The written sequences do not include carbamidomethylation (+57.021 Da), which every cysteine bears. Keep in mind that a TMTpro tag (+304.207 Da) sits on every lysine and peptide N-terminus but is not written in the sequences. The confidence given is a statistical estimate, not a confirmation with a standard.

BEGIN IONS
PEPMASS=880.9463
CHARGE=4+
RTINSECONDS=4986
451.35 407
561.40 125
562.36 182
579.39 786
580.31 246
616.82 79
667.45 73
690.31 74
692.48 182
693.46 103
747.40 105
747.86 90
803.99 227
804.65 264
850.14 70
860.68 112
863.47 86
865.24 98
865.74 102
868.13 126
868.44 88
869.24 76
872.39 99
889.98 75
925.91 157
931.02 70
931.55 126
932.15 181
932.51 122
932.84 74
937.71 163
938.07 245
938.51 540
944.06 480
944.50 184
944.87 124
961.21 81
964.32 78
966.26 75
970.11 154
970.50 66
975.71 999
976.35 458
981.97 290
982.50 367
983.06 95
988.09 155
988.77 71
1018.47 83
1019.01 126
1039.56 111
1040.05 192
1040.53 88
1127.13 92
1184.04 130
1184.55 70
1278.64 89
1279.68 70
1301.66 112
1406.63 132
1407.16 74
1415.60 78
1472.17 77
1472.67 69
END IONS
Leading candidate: RLLEDGEDFNLGDALDSSNSM(+15.99)QTIQK 0.99
Mods: oxidation on M21
Formula: C136[13C]14H244N36[15N]4O54S
Calculated monoisotopic mass: 3519.7648 Da
Mass error: -2.5 ppm
Explained intensity: 36%
Bond coverage: 14 of 25
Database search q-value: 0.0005
Protein match: Keratin, type I cytoskeletal 18 (KRT18, P05783)
Position in protein: 382-407
Neutral mass: 3519.756 Da
Order taken from the database: R1-D5, E7-D8, G12-D13, S17-N19, S20-T23
Peaks accounted for: 451.35 is y1+; 561.40 is y2-H2O+; 562.36 is y2-NH3+; 579.39 is y2+; 580.31 is y2+ isotope; 616.82 is b8++; 690.31 is b9++; 692.48 is y3+; 693.46 is y3+ isotope; 747.40 is b10++; 803.99 is b11++; 872.39 is y13++; 889.98 is b13++; 925.91 is b14++; 931.55 is b5+; 970.50 is b6-H2O+; 982.50 is b15++; 988.77 is b6+; 1039.56 is b16++; 1184.04 is b19++; 1406.63 is b23-NH3++ or b23-H2O++; 1472.17 is b24++

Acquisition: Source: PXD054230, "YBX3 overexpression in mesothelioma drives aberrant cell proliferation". The sample was sourced from Homo sapiens. Sample conditions: material: cultured cells; mixed conditions: mesothelioma patient-derived cell lines 7T, 8T, 13T and healthy primary control cells. The protein sample was treated with trypsin for digestion. Precursors were fragmented using CID; instrument: Orbitrap Fusion Lumos. Fragments were measured at unit resolution, so match them within 0.5 m/z.